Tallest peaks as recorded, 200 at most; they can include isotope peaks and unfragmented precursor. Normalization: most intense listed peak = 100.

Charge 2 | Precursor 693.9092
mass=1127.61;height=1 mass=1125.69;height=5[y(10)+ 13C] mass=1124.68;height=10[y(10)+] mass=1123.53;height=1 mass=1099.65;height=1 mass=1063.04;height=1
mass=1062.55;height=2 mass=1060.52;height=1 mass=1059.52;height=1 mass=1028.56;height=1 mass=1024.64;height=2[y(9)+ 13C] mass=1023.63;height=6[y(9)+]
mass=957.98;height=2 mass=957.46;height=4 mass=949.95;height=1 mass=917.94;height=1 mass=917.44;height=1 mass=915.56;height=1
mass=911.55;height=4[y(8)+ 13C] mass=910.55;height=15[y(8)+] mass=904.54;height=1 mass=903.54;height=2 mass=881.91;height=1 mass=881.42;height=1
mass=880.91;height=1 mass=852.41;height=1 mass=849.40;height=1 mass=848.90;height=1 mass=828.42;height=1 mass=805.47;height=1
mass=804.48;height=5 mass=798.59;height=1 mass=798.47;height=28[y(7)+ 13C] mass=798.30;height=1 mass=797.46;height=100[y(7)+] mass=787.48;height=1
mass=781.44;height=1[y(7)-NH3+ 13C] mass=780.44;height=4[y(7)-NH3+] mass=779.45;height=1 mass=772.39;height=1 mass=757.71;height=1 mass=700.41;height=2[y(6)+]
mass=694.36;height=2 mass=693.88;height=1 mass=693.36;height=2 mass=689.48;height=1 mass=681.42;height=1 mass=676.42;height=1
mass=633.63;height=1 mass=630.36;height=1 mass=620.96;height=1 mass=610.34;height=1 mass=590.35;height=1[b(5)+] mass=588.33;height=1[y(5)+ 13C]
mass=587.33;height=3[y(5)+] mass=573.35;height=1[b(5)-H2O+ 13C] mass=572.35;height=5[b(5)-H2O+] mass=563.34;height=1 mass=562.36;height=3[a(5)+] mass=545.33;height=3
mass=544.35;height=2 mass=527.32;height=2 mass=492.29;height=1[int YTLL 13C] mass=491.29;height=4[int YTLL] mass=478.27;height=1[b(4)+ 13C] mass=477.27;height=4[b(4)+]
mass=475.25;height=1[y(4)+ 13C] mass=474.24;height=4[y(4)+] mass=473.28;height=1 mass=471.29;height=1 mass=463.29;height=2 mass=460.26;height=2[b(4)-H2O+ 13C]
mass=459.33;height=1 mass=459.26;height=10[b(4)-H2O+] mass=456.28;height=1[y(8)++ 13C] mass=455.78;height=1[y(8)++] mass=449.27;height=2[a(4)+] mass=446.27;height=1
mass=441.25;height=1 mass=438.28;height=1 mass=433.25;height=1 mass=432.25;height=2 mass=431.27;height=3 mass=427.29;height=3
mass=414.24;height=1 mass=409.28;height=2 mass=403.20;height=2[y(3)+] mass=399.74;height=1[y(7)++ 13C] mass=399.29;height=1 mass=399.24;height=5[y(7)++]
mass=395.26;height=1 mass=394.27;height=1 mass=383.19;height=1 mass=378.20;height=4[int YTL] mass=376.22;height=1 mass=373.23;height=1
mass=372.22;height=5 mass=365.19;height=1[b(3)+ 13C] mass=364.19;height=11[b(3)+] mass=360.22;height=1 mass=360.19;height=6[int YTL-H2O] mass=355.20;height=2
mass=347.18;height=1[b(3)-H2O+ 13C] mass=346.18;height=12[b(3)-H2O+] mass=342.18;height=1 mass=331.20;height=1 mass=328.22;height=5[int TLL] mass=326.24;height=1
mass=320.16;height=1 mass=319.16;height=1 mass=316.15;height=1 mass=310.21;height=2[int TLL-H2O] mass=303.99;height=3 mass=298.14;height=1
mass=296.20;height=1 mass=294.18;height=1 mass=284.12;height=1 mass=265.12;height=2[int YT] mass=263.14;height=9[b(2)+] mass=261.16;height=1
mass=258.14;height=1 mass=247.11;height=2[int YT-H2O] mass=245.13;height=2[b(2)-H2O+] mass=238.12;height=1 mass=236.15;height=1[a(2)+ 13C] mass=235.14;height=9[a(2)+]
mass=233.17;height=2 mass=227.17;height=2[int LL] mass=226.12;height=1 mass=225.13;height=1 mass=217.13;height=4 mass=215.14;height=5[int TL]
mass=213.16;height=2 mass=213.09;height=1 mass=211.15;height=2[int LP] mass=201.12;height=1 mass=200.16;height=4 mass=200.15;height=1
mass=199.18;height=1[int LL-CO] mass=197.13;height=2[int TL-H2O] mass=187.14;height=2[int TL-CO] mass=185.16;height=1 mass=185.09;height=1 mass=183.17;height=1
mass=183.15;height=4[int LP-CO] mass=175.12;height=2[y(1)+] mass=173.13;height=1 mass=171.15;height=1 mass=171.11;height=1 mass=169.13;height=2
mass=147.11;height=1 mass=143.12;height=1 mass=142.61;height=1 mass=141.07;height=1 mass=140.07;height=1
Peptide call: VYTLLPLLANNR (confidence 0.99)
Modifications: none
Chemical formula: C64H107N17O17
Explained intensity: 72%
Cleavages seen: 9 of 11
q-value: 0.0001
Protein's organism: Danio rerio
Stretches of unproven order: V1-Y2

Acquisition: Biological source: Danio rerio. Sample details: material: photoreceptor outer segments (retina); genotype: bbs1 knockout; time: adult, 5 months; extract: sucrose gradient enriched outer segments. Proteins were cut into peptides with trypsin. The mass spectrometer used was Q Exactive HF, with HCD as the fragmentation method.